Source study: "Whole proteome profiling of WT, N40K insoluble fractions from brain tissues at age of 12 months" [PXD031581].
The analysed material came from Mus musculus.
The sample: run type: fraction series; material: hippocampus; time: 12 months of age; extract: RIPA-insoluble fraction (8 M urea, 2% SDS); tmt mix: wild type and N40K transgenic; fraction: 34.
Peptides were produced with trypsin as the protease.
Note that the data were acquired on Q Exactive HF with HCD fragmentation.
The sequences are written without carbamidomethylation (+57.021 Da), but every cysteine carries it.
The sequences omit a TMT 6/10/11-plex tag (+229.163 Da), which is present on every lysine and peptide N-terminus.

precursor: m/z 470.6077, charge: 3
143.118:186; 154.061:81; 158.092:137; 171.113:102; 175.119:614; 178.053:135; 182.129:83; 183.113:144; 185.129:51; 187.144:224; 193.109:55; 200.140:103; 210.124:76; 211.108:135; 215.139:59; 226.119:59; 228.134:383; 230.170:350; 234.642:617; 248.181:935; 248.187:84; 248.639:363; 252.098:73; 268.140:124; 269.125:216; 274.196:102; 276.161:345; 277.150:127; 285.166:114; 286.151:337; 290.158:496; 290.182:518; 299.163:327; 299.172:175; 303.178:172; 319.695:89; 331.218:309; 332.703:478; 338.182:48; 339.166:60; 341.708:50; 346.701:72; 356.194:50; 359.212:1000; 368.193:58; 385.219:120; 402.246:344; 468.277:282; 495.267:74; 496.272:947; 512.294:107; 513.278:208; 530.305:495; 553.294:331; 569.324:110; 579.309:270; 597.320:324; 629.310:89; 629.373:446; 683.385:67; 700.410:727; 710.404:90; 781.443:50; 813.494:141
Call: EHTLAVQVQR
Assignment confidence: confident
Modifications: only the fixed ones; Elemental formula: C58[13C]4H105N18[15N]O18; Calculated mass: 1408.7990 Da; Error: +1.6 ppm; Bonds covered: 9 of 9; Neutral mass: 1408.801 Da; Residues whose order the peaks leave open: none
Ions assigned: 143.118 (internal AV-28), 158.092 (y1-17), 171.113 (internal AV), 175.119 (y1), 185.129 (internal LA), 187.144 (internal TL-28), 200.140 (internal VQ-28), 215.139 (internal TL), 228.134 (internal VQ), 230.170 (tag ion), 248.639 (b2(2+)), 285.166 (y2-18), 286.151 (y2-17), 290.158 (b3-18(2+)), 299.163 (b3(2+)), 299.172 (internal AVQ), 303.178 (y2), 331.218 (a1), 346.701 (b4-18(2+)), 356.194 (internal QVQ), 359.212 (b1), 385.219 (y3-17), 402.246 (y3), 468.277 (a2), 496.272 (b2), 512.294 (y4-18), 513.278 (y4-17), 530.305 (y4), 569.324 (a3), 579.309 (b3-18), 597.320 (b3), 629.373 (y5), 683.385 (y6-17), 700.410 (y6), 710.404 (b4), 781.443 (b5), 813.494 (y7)